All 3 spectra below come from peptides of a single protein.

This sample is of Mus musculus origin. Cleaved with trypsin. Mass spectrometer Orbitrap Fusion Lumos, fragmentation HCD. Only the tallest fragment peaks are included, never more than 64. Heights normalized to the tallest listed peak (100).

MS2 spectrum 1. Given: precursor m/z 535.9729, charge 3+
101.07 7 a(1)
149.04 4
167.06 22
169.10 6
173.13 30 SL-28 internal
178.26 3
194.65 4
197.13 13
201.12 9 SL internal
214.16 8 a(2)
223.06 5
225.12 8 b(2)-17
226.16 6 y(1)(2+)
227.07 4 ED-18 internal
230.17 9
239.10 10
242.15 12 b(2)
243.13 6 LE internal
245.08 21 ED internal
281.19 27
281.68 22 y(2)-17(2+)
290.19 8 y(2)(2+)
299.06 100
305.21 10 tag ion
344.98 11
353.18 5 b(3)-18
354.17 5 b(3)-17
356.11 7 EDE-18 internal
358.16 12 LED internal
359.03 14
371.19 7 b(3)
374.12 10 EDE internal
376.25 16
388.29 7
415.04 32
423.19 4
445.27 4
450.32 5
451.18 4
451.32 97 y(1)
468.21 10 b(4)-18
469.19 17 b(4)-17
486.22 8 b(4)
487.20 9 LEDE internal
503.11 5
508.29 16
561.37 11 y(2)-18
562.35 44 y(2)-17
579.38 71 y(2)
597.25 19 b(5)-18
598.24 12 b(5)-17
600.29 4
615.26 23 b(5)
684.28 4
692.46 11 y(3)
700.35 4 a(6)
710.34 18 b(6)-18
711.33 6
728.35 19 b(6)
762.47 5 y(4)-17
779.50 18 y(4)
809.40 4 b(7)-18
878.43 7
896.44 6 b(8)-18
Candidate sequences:
- QLEDELVSLQK[TMTpro] [99%]

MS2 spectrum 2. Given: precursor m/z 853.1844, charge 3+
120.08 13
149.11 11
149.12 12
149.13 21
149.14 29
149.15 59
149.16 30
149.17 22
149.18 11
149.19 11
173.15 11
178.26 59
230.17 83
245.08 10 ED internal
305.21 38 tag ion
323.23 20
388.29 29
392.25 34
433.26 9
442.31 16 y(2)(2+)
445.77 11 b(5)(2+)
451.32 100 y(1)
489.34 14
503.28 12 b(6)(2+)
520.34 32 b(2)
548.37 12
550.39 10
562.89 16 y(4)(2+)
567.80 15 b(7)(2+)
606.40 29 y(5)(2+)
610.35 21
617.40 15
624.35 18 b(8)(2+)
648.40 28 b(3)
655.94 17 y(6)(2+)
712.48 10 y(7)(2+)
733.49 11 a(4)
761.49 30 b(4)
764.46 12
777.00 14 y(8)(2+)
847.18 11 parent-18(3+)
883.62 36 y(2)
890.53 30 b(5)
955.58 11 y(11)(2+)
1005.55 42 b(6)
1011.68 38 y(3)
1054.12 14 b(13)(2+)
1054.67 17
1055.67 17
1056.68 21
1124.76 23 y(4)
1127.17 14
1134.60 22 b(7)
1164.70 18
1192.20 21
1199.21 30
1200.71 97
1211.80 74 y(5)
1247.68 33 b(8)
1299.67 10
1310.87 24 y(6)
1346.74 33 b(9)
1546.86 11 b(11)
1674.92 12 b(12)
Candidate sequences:
- SK[TMTpro]QLEDELVSLQK[TMTpro]K[TMTpro] [99%]

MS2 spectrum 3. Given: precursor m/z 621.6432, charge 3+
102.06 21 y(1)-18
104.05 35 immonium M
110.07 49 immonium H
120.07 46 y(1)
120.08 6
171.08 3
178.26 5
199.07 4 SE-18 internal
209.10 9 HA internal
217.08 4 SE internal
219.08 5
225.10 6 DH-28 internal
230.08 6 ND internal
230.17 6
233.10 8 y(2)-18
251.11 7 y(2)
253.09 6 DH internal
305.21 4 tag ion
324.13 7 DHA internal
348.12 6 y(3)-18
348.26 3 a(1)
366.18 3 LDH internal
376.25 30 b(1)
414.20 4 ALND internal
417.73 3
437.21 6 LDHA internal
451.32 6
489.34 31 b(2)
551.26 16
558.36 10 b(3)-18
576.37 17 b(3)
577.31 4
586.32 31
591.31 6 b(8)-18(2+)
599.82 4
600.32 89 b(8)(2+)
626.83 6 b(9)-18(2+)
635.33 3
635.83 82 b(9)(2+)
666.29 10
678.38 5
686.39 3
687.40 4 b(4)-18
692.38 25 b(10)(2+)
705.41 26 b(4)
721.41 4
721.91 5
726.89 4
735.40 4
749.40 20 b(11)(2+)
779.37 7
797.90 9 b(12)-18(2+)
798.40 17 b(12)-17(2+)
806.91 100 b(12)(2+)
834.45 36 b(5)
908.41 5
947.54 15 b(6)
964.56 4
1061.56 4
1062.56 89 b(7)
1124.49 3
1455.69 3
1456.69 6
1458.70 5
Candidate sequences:
- [TMTpro]-AISEELDHALNDMT [99%]

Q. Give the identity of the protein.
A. Tropomyosin alpha-1 chain (Tpm1, P58771).

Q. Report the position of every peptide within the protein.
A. SKQLEDELVSLQKK (36-49), QLEDELVSLQK (38-48), AISEELDHALNDMT (269-282).

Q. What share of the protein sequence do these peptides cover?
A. 28/284 residues (10%).